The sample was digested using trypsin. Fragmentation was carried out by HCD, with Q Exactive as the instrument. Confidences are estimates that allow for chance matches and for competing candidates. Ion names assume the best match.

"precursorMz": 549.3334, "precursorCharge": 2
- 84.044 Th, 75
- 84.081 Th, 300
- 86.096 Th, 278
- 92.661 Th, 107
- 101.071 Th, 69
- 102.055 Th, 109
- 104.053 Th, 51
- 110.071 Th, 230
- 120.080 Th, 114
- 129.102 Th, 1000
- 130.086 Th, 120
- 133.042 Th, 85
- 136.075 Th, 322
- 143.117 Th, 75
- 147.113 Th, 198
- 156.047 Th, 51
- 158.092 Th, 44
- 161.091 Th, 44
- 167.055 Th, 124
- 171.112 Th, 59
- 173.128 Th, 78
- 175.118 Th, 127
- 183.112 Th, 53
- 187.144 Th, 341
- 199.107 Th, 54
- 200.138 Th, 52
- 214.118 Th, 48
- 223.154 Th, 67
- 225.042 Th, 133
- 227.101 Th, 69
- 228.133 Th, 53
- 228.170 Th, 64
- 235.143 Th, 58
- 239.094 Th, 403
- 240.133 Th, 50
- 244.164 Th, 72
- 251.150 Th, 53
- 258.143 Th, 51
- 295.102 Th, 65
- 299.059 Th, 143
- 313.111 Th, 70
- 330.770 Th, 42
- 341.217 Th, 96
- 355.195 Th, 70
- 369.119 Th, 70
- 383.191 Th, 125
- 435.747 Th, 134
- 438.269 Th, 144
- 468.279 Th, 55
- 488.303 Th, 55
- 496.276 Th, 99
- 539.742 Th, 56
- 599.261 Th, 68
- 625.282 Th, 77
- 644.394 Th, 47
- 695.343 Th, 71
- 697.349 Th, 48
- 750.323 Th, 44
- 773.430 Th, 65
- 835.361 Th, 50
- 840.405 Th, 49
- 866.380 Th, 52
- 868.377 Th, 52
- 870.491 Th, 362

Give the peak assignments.
129.102 y1-H2O
870.491 y8
84.081 imm. K-NH3
86.096 imm. L/I
147.113 y1
435.747 y8^2
130.086 y1-NH3
102.055 imm. E
84.044 imm. E-H2O
773.430 y7
228.170 b2
488.303 y4
258.143 y2-H2O
644.394 y6

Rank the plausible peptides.
#1 VKPEGVLVEK	confident

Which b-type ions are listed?
b2.

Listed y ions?
y1, y4, y6, y7 and y8.

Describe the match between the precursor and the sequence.
The calculated m/z equals 549.3319; accordingly, the error equals +2.8 ppm.

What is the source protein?
Alpha-2-macroglobulin-like protein 1 (A2ML1, A8K2U0), residues 903 to 912.